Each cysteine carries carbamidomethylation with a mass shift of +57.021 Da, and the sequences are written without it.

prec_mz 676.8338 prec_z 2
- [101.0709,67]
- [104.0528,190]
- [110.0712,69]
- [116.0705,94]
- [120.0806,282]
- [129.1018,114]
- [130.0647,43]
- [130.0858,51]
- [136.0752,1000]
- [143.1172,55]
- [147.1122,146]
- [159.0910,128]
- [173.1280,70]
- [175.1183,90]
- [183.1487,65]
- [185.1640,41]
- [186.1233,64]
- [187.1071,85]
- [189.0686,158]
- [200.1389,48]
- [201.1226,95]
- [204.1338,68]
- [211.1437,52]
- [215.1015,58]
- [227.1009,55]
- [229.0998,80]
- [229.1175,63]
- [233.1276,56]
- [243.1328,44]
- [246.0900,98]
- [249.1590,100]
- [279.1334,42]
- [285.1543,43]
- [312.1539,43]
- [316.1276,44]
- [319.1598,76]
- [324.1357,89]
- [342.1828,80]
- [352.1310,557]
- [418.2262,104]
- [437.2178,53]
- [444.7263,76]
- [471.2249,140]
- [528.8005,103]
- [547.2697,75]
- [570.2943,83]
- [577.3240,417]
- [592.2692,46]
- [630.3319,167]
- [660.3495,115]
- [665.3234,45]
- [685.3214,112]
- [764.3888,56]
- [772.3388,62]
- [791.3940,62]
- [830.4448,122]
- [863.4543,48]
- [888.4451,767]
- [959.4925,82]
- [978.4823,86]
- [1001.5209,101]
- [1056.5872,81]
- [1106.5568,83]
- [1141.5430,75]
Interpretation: MGYLPMLEVDGK [0.99]
Modifications: none; Monoisotopic mass: 1351.6516 Da; Matched intensity: 61%; Neutral mass: 1351.653 Da; Residues the ladder does not order: M1-G2
Peak identities: 147.1122 y1 +K, 204.1338 y2 +G, 319.1598 y3 +D, 418.2262 y4 +V, 547.2697 y5 +E, 660.3495 y6 +L, 791.3940 y7 +M, 888.4451 y8 +P, 444.7263 y8^2+, 1001.5209 y9 +L, 189.0686 b2 +MG, 352.1310 b3 +Y, 129.1018 y1-18, 130.0858 y1-17, 186.1233 y2-18, 187.1071 y2-17, 324.1357 a3, 183.1487 internal-LP-28, 201.1226 internal-EV-28, 211.1437 internal-LP, 215.1015 internal-VD, 229.0998 internal-PM, 229.1175 internal-EV, 243.1328 internal-LE, 342.1828 internal-LPM, 471.2249 internal-PMLE, 570.2943 internal-PMLEV, 685.3214 internal-PMLEVD, 104.0528 M immonium, 136.0752 Y immonium

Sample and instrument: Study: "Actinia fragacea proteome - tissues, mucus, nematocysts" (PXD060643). The sample comes from Actinia fragacea. The sample: extract: SDT buffer protein extract, trypsin digest. Cleavage enzyme: trypsin. These spectra were measured on Q Exactive HF.